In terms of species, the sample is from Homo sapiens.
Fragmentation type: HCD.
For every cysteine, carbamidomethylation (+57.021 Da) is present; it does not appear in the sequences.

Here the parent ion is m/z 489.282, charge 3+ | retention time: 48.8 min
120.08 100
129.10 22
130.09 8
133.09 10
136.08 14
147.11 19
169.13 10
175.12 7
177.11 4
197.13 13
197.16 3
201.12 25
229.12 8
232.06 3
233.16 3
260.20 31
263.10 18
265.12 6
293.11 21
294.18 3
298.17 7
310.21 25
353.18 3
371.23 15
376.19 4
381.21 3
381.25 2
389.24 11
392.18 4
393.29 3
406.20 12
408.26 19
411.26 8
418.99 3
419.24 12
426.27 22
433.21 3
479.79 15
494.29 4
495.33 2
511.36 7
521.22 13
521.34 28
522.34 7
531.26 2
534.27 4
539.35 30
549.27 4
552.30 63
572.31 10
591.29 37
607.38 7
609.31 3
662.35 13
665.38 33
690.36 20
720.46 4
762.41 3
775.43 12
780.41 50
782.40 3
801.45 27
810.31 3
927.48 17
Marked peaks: [(147.11, "y1"), (260.20, "y2"), (389.24, "y3"), (552.30, "y4"), (665.38, "y5"), (780.41, "y6"), (927.48, "y7"), (426.27, "b4"), (539.35, "b5"), (801.45, "b7"), (129.10, "y1-H2O"), (130.09, "y1-NH3"), (371.23, "y3-H2O"), (408.26, "b4-H2O"), (521.34, "b5-H2O"), (511.36, "a5"), (169.13, "int PV-CO"), (197.13, "int PV"), (201.12, "int DI-CO"), (229.12, "int DI"), (263.10, "int FD"), (265.12, "int YE-CO"), (293.11, "int YE"), (298.17, "int TPV"), (310.21, "int PVL"), (376.19, "int LFD"), (392.18, "int DIY"), (406.20, "int IYE"), (411.26, "int TPVL"), (521.22, "int DIYE"), (572.31, "int PVLFD"), (120.08, "imm. F"), (136.08, "imm. Y")]
Shortlist: {"KTPVLFDIYEIK": "99%"}
Chemical formula: C71H112N14O19
Share of listed intensity explained: 77%
From protein: Annexin A11 (ANXA11, P50995)
Location: 271-282
Precursor neutral mass: 1464.824 Da
Order taken from the database: K1-V4